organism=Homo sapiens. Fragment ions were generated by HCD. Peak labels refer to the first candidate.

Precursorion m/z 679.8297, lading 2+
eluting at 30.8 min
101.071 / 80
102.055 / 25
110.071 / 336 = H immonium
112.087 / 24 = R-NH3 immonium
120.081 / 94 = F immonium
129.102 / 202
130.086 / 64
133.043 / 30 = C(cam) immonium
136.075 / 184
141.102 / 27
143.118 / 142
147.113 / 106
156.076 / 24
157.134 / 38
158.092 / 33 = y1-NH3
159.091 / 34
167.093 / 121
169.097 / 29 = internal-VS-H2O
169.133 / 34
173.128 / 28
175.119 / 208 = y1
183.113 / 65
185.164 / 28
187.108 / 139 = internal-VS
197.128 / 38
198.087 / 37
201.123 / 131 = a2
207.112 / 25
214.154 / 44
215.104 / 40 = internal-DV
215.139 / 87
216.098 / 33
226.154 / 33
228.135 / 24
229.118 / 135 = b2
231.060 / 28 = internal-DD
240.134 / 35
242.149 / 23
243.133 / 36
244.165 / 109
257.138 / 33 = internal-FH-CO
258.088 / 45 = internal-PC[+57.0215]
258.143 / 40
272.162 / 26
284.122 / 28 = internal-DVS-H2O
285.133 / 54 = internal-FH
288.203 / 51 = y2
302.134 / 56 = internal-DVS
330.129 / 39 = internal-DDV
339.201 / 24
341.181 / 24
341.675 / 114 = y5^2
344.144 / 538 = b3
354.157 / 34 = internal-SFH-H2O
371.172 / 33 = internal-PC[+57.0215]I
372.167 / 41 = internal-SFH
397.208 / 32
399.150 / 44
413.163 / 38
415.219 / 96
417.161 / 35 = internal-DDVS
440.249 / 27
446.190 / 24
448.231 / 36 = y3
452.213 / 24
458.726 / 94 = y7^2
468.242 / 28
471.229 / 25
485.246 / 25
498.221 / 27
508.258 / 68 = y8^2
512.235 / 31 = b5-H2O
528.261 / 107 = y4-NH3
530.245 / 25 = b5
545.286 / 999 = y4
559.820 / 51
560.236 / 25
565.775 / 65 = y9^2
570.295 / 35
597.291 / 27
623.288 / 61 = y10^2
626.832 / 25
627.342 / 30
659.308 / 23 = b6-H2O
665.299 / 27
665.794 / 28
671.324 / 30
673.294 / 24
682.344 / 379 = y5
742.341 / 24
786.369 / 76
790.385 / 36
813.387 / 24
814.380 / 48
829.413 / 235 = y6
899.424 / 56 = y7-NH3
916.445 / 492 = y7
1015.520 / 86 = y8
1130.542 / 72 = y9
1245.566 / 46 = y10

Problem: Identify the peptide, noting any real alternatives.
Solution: LDDVSFHPC[+57.0215]IR (99%)

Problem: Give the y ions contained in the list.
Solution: y1, y2, y3, y4, y5, y6, y7, y8, y9 and y10.

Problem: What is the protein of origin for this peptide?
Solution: AP-3 complex subunit mu-1 (AP3M1, Q9Y2T2), residues 228 to 238.

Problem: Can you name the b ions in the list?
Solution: b2, b3 and b5.